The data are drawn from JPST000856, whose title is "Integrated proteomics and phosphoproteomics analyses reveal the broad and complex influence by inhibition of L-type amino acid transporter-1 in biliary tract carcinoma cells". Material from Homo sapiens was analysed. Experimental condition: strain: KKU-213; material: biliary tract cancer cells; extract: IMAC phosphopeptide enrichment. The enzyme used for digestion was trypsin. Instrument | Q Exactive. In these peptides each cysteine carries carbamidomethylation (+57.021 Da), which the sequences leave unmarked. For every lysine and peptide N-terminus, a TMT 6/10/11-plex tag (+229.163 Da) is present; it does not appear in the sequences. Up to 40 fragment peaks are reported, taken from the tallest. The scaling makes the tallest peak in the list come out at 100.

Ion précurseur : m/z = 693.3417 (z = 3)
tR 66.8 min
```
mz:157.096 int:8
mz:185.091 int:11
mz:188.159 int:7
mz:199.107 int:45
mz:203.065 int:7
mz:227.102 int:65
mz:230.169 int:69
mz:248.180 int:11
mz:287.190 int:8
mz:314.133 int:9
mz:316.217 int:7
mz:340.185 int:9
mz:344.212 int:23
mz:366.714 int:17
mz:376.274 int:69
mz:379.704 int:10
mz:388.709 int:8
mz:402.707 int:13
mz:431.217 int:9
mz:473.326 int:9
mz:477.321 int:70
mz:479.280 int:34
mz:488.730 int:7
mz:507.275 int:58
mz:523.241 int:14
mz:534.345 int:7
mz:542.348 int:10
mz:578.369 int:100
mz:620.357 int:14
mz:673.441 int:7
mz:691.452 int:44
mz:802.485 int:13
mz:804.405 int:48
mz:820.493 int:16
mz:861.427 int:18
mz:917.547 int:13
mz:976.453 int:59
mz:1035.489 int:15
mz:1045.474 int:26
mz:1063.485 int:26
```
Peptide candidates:
  GGYLS(+79.97)DGDSPELTTK, probability 99%
Modifications: phosphorylation on S5
Molecular formula: C81[13C]8H143N18[15N]2O34P
Calculated mass: 2077.0022 Da
Mass error: +0.5 ppm
Share of listed intensity explained: 84%
Bonds covered: 10 of 14
Source protein: Rho GTPase-activating protein SYDE2 (SYDE2, Q5VT97)
Position in protein: 618-632
Neutral mass: 2077.003 Da
Order taken from the database: S5-S9
Peak assignments: internal SP-CO at 157.096 | internal SP at 185.091 | internal PE-CO at 199.107 | internal DS at 203.065 | internal PE at 227.102 | tag ion at 230.169 | b1 at 287.190 | internal SPE at 314.133 | a2 at 316.217 | internal PEL at 340.185 | b2 at 344.212 | y1 at 376.274 | y2 at 477.321 | a3 at 479.280 | b3 at 507.275 | y3 at 578.369 | b4 at 620.357 | y4-H2O at 673.441 | y4 at 691.452 | y5-H2O at 802.485 | b6-H3PO4 at 804.405 | y5 at 820.493 | b7-H3PO4 at 861.427 | y6 at 917.547 | b8-H3PO4 at 976.453 | b9-H3PO4 at 1063.485